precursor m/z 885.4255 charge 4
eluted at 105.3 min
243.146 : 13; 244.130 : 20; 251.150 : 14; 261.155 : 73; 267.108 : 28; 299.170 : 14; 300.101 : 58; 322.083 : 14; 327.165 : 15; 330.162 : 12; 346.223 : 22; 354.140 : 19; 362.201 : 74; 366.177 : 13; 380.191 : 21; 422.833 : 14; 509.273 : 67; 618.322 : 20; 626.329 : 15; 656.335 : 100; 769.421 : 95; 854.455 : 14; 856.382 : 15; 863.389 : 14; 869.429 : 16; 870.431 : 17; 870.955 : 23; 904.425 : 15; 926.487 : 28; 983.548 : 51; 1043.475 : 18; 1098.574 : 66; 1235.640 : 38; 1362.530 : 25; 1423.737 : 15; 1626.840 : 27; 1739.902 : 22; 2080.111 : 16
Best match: GIQGMNTNEDDFVEHLLTTSTHDTILFFTNK [90%]
Chemical formula: C155H236N40O53S; Calculated monoisotopic mass: 3537.6722 Da; Precursor mass error: +0.2 ppm; Explained intensity: 68%; Bond coverage: 11 of 30; Observed mass: 3537.673 Da; Order not fixed by the main ion series: G1-Q3, G4-H15, L16-T19, S20-T21, T24-I25, N30-K31
Explained peaks: {"y5": 656.335, "y6": 769.421, "y3": 362.201, "y2": 261.155, "y4": 509.273, "y9": 1098.574, "y8": 983.548, "y10": 1235.640, "int(EH)": 267.108, "y16^2+": 926.487, "int(EHL)": 380.191, "y10^2+": 618.322, "y2-17": 244.130, "int(THD)": 354.140, "y12": 1423.737, "int(HL)": 251.150, "b3": 299.170, "int(VEH)": 366.177, "y2-18": 243.146, "int(DTI)": 330.162}

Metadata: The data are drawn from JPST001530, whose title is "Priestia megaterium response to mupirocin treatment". The sample is from Priestia megaterium NBRC 15308 = ATCC 14581. Sample details: strain: NBRC 15308 (ATCC 14581). Enzymatic digestion was performed using trypsin. These spectra were measured on Q Exactive.